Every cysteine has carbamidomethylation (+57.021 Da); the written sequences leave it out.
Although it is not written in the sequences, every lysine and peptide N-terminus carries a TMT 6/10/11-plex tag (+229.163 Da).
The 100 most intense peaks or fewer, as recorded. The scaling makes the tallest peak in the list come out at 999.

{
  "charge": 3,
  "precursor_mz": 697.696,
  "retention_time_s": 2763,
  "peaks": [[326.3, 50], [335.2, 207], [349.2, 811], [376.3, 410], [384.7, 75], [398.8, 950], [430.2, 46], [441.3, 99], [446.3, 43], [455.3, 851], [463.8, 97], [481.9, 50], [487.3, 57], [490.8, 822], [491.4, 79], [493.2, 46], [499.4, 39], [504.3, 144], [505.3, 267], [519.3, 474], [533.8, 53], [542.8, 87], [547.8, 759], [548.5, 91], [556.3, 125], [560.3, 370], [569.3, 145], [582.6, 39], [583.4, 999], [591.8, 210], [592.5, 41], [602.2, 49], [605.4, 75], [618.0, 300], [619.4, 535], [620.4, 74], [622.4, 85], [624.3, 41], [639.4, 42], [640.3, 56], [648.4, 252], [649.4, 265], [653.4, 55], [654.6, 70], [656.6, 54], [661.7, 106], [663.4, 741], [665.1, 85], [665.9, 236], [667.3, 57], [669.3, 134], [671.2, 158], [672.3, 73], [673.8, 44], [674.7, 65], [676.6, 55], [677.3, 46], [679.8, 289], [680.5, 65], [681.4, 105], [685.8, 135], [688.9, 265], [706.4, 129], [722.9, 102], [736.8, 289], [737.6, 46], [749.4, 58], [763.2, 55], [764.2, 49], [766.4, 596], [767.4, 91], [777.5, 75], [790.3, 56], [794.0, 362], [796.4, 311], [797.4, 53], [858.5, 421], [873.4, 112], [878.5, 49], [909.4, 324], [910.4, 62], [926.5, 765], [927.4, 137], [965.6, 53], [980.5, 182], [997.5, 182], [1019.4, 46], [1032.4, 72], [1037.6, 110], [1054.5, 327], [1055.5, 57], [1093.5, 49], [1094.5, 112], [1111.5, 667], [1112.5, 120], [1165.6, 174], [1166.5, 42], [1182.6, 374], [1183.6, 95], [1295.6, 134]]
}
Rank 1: SNEHVLAGGACFNEK - 99%
Elemental formula: C84[13C]8H145N23[15N]2O28S; Calculated monoisotopic mass: 2090.0621 Da; Intensity explained: 75%; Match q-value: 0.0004; Protein's organism: Homo sapiens; Precursor neutral mass: 2090.066 Da
Peak assignments: b4++ at 349.2, y1 at 376.3, b5++ at 398.8, b6++ at 455.3, y5++ at 463.8, y2-H2O at 487.3, b7++ at 490.8, y2 at 505.3, b8++ at 519.3, b9++ at 547.8, y8++ at 556.3, b3 at 560.3, b10++ at 583.4, y9++ at 591.8, y3 at 619.4, y3 M+1 at 620.4, y10++ at 648.4, b11++ at 663.4, y11-H2O++ at 688.9, b12++ at 736.8, y4-NH3 at 749.4, y4 at 766.4, y4 M+1 at 767.4, b13++ at 794.0, b5 at 796.4, b5 M+1 at 797.4, b14++ at 858.5, b6 at 909.4, b6 M+1 at 910.4, y5 at 926.5, y5 M+1 at 927.4, b7 at 980.5, y6 at 997.5, b8 at 1037.6, y7 at 1054.5, y7 M+1 at 1055.5, y8-H2O at 1093.5, b9 at 1094.5, y8 at 1111.5, y8 M+1 at 1112.5, b10 at 1165.6, b10 M+1 at 1166.5, y9 at 1182.6, y9 M+1 at 1183.6, y10 at 1295.6

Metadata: The sample material stems from Homo sapiens. Sample details: run type: fraction series; strain: Jurkat; material: cells; health: T-cell acute lymphoblastic leukemia cell line; time: 4 hours; tmt channels: vehicle (DMSO) x3, ALV1 1 µM, ALV2 1 µM; fraction: 2. Protease: trypsin. Peptides were fragmented with CID and the spectra were recorded on Orbitrap Fusion Lumos. The fragment scans are low resolution (about ±0.5 m/z).